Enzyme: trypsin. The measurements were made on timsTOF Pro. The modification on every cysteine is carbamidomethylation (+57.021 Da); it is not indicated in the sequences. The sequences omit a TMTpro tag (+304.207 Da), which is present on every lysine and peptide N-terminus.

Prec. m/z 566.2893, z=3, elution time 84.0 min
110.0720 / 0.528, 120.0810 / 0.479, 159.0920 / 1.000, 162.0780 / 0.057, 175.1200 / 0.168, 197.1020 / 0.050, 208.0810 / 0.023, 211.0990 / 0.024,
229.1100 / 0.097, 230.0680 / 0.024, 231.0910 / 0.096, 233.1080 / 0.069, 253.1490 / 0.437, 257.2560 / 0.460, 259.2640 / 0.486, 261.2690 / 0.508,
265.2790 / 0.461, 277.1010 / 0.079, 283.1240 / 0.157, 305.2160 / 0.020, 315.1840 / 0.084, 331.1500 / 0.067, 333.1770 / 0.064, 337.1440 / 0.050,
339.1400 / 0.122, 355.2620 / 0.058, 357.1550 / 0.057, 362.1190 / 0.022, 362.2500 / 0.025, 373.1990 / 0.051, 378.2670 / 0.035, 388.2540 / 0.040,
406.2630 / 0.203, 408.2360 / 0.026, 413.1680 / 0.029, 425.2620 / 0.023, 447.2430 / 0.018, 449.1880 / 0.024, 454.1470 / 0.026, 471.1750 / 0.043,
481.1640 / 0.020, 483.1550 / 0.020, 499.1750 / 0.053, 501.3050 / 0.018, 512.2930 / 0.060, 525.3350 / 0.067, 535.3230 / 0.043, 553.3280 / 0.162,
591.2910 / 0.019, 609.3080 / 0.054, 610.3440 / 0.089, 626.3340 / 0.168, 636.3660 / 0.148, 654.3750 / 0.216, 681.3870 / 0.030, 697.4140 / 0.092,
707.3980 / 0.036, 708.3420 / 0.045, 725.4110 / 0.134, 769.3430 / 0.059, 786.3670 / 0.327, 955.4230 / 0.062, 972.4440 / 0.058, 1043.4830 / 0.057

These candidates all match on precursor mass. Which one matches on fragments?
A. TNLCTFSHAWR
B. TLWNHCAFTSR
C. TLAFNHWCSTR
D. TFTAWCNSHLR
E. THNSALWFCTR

D fits best. Matched b and y ions per candidate: 2 for A, 2 for B, 2 for C, 11 for D and 3 for E.

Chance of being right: 99%
Peak identities: imm(W) = 159.0920 | imm(H) = 110.0720 | imm(F) = 120.0810 | y6 = 786.3670 | b3 = 654.3750 | b1 = 406.2630 | y1 = 175.1200 | y5 = 626.3340 | b2 = 553.3280 | b3-H2O = 636.3660 | b4 = 725.4110 | internal-NSH = 339.1400 | a4 = 697.4140 | a2 = 525.3350 | y7-NH3 = 955.4230 | y4 = 512.2930 | y6-NH3 = 769.3430 | y7 = 972.4440 | y8 = 1043.4830 | y5-NH3 = 609.3080 | b2-H2O = 535.3230 | b4-H2O = 707.3980 | a1 = 378.2670 | y3-NH3 = 408.2360 | y3 = 425.2620 | whole tag = 305.2160